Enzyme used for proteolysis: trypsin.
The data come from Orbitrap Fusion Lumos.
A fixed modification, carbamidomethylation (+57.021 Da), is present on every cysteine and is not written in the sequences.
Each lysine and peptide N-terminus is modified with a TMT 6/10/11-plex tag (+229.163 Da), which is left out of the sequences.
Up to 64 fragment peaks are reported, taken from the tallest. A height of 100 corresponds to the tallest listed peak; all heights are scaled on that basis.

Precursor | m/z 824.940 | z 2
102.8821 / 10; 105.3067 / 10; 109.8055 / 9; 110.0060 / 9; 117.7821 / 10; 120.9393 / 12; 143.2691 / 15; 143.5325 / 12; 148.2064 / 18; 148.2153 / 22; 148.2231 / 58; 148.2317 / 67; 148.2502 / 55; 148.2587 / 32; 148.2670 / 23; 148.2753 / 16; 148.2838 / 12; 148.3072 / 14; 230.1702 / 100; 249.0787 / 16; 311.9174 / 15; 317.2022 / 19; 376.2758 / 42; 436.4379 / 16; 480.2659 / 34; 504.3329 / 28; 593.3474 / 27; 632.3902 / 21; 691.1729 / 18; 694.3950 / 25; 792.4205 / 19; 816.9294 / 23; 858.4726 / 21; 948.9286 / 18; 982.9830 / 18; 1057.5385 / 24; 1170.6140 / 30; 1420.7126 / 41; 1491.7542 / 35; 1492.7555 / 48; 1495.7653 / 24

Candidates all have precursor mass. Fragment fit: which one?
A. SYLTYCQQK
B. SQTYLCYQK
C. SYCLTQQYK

A fits best. Matched b and y ions: 8 for A, 3 for B and 3 for C.

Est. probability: 99%
Explained peaks: 376.28 (y1); 504.33 (y2); 632.39 (y3); 792.42 (y4); 317.20 (b1); 480.27 (b2); 593.35 (b3); 694.40 (b4); 230.17 (cleaved tag)